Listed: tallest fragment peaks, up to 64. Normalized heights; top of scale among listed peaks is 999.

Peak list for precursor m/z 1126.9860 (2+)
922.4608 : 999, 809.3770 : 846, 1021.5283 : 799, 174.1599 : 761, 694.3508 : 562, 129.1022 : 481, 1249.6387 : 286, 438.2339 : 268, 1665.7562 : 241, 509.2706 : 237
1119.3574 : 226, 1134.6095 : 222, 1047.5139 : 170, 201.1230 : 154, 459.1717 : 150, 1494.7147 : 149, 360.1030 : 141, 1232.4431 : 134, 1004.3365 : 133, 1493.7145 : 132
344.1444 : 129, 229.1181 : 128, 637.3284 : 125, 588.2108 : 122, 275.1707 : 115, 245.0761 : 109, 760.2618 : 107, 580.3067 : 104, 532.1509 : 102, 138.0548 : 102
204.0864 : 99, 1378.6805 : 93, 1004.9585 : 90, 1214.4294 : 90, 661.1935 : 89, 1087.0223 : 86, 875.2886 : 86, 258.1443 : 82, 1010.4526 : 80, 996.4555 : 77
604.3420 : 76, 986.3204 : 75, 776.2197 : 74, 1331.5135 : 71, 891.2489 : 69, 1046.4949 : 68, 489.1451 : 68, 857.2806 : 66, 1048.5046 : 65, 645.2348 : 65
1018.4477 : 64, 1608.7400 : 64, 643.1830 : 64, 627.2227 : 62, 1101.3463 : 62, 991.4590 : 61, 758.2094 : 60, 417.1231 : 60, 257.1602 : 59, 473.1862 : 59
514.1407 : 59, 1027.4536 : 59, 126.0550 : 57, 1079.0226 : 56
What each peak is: 275.17 = y2, 438.23 = y3, 509.27 = y4, 580.31 = y5, 637.33 = y6, 694.35 = y7, 809.38 = y8, 922.46 = y9, 1021.53 = y10, 1134.61 = y11, 1249.64 = y12, 1378.68 = y13, 1493.71 = y14, 1608.74 = y15, 1665.76 = y16, 229.12 = b2, 344.14 = b3, 459.17 = b4, 588.21 = b5, 645.23 = b6, 760.26 = b7, 875.29 = b8, 1004.34 = b9, 1119.36 = b10, 1232.44 = b11, 1331.51 = b12, 129.10 = y1-H2O, 257.16 = y2-H2O, 258.14 = y2-NH3, 627.22 = b6-H2O, 857.28 = b8-H2O, 986.32 = b9-H2O, 1101.35 = b10-H2O, 1214.43 = b11-H2O, 201.12 = a2, 245.08 = internal-ED, 360.10 = internal-EDD, 417.12 = internal-DDEG, 473.19 = internal-DEDI, 489.15 = internal-EDDE, 1494.71 = y14 M+1
Likeliest peptide: VEDDEGDDEDIVIDGGAAYQK
Assignment confidence: very high
Elemental formula: C93H141N23O42; Precursor error: -1.3 ppm; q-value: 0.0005; Residues whose order the peaks leave open: V1-E2, Q20-K21

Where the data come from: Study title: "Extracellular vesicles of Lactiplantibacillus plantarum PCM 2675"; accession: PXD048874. The proteins were cleaved with trypsin. Data were collected on Q Exactive HF.